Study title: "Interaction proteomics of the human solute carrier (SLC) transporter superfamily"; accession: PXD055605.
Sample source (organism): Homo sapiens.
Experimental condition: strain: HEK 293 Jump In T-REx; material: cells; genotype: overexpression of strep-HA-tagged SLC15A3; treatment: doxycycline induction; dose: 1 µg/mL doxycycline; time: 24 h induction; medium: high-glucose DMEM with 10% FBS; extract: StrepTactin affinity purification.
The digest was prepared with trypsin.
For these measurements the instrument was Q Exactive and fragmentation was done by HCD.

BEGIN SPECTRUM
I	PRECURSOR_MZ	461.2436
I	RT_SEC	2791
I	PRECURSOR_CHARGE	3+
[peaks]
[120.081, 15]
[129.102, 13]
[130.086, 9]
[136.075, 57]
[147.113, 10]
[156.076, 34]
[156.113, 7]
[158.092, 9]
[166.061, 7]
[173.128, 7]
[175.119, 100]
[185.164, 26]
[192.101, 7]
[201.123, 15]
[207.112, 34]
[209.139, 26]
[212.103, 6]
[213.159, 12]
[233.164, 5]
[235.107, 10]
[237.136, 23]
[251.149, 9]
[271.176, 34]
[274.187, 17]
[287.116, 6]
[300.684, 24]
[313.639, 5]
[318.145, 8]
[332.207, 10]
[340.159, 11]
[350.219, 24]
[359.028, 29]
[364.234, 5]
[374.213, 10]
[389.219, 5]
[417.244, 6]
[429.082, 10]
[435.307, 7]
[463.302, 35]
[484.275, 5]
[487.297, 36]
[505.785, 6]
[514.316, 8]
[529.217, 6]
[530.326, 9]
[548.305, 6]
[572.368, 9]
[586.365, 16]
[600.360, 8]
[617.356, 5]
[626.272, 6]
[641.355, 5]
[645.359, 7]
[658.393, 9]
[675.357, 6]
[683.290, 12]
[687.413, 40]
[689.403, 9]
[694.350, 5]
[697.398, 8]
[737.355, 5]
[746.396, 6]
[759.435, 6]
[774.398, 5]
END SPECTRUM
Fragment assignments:
156.076  y1+ +H
287.116  y2+ +M
529.217  y4+ +NQ
626.272  y5+ +P
313.639  y5++
683.290  y6+ +G
237.136  b2+ +HV
350.219  b3+ +I
463.302  b4+ +I
600.360  b5+ +H
300.684  b5++
484.275  b9++
548.305  b10++ +Q
332.207  b3-H2O+
209.139  a2+
435.307  a4+
572.368  a5+
340.159  PNQ internal
364.234  IIH internal
Assignment: HVIIHVGPNQMH (0.99)
Mods: none; Calculated mass: 1380.7085 Da; Mass error: +0.4 ppm; From protein: Glucoside xylosyltransferase 2 (GXYLT2, A0PJZ3); Location: 432-443; Precursor neutral mass: 1380.709 Da; Stretches of unproven order: H1-V2